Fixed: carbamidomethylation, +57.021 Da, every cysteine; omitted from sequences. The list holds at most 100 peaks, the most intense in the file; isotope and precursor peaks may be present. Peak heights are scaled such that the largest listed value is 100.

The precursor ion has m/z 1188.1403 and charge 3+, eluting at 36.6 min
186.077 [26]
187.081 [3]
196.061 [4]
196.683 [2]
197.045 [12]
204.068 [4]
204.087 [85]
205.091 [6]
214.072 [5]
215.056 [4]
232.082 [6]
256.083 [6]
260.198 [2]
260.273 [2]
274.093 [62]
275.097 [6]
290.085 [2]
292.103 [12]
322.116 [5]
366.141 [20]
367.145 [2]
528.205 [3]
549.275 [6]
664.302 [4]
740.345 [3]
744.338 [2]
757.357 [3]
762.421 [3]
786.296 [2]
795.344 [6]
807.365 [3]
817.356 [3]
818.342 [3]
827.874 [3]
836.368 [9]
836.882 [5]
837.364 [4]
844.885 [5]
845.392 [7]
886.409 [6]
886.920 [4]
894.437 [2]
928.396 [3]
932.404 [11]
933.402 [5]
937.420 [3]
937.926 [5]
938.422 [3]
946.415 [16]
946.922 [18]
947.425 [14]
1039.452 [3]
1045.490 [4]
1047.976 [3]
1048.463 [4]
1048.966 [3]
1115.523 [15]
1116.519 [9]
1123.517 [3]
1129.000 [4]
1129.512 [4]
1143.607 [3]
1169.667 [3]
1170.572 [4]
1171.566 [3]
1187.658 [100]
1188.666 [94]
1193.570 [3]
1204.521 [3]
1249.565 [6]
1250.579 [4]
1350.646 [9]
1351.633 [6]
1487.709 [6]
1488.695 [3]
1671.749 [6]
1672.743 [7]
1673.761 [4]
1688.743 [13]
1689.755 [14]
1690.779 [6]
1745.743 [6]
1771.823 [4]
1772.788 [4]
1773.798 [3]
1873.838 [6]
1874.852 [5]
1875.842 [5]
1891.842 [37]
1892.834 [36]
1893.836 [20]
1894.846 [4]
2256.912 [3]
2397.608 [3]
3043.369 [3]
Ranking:
  SN[Glycan:HexNAc3Hex6NeuAc1]HTGFLHMDCEIK isolated at M+1	0.90
Calculated mass: 3560.3951 Da
Matched intensity: 52%
Bond coverage: 8 of 13
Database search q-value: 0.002
Protein match: Inactive rhomboid protein 2 (RHBDF2, Q6PJF5)
Protein positions: 583-596
Organism: Homo sapiens
Precursor neutral mass: 3561.399 Da (M+1 peak)
Assigned peaks:
| m/z | ion |
|---|---|
| 260.198 | y_2 |
| 549.275 | y_4 |
| 664.302 | y_5 |
| 795.344 | y_6 |
| 932.404 | y_7 |
| 1045.490 | y_8 |
| 1249.565 | y_10 |
| 744.338 | y_12++ |
| 757.357 | b_7 |
| 894.437 | b_8 |
| 322.116 | b_3-NH3 |
| 740.345 | b_7-NH3 |
| 186.077 | HexNAc-H2O oxonium |
| 204.087 | HexNAc oxonium |
| 274.093 | NeuAc-H2O oxonium |
| 292.103 | NeuAc oxonium |
| 366.141 | HexHexNAc oxonium |
| 844.885 | Y0++ |
| 946.415 | Y1++ |
| 1047.976 | Y2++ |
| 1129.000 | Y3++ |
| 1688.743 | Y0 |
| 1891.842 | Y1 |
| 290.085 | internal-CE |
| 187.081 | HexNAc-H2O oxonium isotope |
| 205.091 | HexNAc oxonium isotope |
| 275.097 | NeuAc-H2O oxonium isotope |
| 367.145 | HexHexNAc oxonium isotope |
| 845.392 | Y0++ isotope |
| 933.402 | y_7 isotope |
| 946.922 | Y1++ isotope |
| 947.425 | Y1++ 2nd isotope |
| 1250.579 | y_10 isotope |
| 1689.755 | Y0 isotope |
| 1892.834 | Y1 isotope |
| 1893.836 | Y1 2nd isotope |
| 1894.846 | Y1 3rd isotope |

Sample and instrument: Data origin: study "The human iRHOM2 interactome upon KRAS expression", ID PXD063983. Material from Homo sapiens was analysed. Conditions of this sample: material: cells (anti-HA immunoprecipitate); genotype: HA-iRhom2 wild type; treatment: GFP control; medium: DMEM high glucose with 10% FBS; extract: anti-HA pull-down, on-bead tryptic digest. Proteins were proteolysed with trypsin. Acquired on Q Exactive with HCD.